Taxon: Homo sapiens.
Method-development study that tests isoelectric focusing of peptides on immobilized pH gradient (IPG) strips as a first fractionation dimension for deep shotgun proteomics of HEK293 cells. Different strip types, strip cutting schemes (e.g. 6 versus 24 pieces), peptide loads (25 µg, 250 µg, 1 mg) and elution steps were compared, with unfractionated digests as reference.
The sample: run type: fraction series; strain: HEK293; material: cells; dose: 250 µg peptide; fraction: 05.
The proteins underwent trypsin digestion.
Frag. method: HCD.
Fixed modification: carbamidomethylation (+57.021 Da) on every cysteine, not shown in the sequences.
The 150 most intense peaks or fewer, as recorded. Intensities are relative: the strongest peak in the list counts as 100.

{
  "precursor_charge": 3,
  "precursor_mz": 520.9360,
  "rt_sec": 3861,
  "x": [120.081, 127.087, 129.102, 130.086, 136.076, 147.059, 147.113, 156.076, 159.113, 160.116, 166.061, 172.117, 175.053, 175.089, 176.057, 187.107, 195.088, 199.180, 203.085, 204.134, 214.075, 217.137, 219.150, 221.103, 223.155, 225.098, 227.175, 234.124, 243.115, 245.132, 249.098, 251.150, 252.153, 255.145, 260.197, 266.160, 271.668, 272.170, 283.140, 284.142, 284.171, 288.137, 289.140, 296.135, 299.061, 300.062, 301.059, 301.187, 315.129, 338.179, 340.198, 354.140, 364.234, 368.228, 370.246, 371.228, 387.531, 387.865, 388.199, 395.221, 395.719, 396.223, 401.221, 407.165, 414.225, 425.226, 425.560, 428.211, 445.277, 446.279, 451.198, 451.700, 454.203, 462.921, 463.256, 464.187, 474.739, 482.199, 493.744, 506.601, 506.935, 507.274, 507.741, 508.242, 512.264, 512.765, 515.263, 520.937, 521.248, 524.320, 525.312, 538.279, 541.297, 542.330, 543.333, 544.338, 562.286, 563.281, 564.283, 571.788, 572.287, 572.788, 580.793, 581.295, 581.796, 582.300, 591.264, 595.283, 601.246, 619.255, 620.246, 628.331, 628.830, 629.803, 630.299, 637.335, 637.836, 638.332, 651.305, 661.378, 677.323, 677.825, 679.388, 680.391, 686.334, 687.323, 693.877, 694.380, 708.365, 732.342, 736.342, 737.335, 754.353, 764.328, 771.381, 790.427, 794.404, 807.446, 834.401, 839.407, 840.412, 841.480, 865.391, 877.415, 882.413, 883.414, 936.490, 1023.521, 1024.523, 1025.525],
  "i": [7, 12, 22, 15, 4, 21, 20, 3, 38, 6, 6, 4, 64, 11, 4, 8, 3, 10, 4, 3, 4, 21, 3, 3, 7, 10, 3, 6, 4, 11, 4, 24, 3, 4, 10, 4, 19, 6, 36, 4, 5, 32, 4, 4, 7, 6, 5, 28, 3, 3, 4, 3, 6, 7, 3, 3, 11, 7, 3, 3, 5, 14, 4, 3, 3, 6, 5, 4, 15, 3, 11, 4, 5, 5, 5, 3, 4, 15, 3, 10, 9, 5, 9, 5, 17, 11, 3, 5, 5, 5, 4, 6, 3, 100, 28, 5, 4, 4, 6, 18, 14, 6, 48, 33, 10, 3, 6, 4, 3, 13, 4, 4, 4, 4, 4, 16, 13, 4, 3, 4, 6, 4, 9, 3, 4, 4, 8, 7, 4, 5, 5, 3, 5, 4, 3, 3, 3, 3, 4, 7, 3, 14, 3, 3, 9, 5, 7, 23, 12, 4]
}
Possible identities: {"(+43.01)-MLLHSEQHPGQLK": "99%"}
Formula: C67H109N21O20S | Theoretical neutral mass: 1559.7878 Da | Bond coverage: 11 of 12 | Protein match: Pyrroline-5-carboxylate reductase 1, mitochondrial (PYCR1, P32322) | Taxon: Homo sapiens
Marked peaks:
129.102: y1-H2O
130.086: y1-NH3
147.059: a1
147.113: y1
175.053: b1
176.057: b1 isotope
199.180: internal-LL-CO
223.155: internal-LH-CO
225.098: internal-HS
227.175: internal-LL
251.150: internal-LH
252.153: internal-LH isotope
260.197: y2
271.668: y5++
272.170: y5++ isotope
283.140: internal-PGQ
284.142: internal-PGQ isotope
288.137: b2
289.140: b2 isotope
338.179: internal-LHS
340.198: y6++
354.140: internal-HSE
364.234: internal-LLH
370.246: y3-H2O
371.228: y3-NH3
387.531: y10+++
387.865: y10+++ isotope
388.199: y10+++ 2nd isotope
396.223: internal-PGQL
401.221: b3
425.226: y11+++
425.560: y11+++ isotope
445.277: y4
446.279: y4 isotope
462.921: y12+++
463.256: y12+++ isotope
482.199: internal-HSEQ
512.264: y9++
512.765: y9++ isotope
515.263: parent-NH3+++
520.937: parent+++
538.279: b4
542.330: y5
543.333: y5 isotope
544.338: y5 2nd isotope
571.788: y10-H2O++
572.287: y10-H2O++ isotope
572.788: y10-H2O++ 2nd isotope
580.793: y10++
581.295: y10++ isotope
581.796: y10++ 2nd isotope
582.300: y10++ 3rd isotope
628.331: y11-H2O++
628.830: y11-H2O++ isotope
637.335: y11++
637.836: y11++ isotope
651.305: b11++
679.388: y6
680.391: y6 isotope
693.877: y12++
694.380: y12++ isotope
736.342: b6-H2O
754.353: b6
790.427: y7-NH3
807.446: y7
865.391: b7-NH3
882.413: b7
883.414: b7 isotope
936.490: y8
1023.521: y9
1024.523: y9 isotope
1025.525: y9 2nd isotope